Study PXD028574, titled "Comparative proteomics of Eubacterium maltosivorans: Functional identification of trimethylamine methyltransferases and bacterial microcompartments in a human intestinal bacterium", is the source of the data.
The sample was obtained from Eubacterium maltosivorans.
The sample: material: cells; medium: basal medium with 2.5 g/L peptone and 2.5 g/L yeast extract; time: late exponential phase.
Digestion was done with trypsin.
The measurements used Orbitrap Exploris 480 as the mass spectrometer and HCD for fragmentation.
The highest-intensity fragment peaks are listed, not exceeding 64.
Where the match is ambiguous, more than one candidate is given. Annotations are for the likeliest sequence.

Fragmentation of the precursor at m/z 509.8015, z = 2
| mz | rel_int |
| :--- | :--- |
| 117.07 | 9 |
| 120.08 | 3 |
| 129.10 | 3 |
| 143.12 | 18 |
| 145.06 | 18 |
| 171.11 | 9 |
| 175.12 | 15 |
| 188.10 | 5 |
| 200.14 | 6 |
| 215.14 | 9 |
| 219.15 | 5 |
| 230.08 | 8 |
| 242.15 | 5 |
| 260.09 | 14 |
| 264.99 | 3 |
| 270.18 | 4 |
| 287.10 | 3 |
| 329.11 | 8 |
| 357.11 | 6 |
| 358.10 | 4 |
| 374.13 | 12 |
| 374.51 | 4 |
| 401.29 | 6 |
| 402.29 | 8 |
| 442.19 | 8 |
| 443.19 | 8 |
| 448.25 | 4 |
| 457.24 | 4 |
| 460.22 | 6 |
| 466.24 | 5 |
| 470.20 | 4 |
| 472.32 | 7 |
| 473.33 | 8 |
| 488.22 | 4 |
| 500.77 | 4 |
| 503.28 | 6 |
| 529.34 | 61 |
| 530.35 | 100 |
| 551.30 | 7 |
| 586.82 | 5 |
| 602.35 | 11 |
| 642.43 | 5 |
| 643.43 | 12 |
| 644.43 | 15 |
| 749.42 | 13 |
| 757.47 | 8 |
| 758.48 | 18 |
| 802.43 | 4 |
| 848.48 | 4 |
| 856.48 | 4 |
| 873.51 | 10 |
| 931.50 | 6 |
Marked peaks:
143.12  a2
749.42  y7
602.35  y6
171.11  b2
503.28  y5
270.18  b3
848.48  y8
120.08  Imm-F
129.10  y1-H2O
Peptide call: GIVFVGAEVK
Confidence: very likely
Molecular formula: C48H79N11O13; Precursor error: +2.5 ppm; Intensity explained: 14%; Backbone bonds with an ion: 4 of 9; From protein: DNA-directed RNA polymerase subunit beta (rpoB, A0A4P9C8F8); Protein positions: 851-860; Protein's organism: Eubacterium maltosivorans; Residues whose order the peaks leave open: G1-I2, G6-K10
Probably mixed in: SGDNIGALLR/2 at m/z 508.28, with b2 145.06, y1 175.12, b3 260.09, b4 374.13, y3 401.29, y4 472.32, y5 529.34, y6 642.43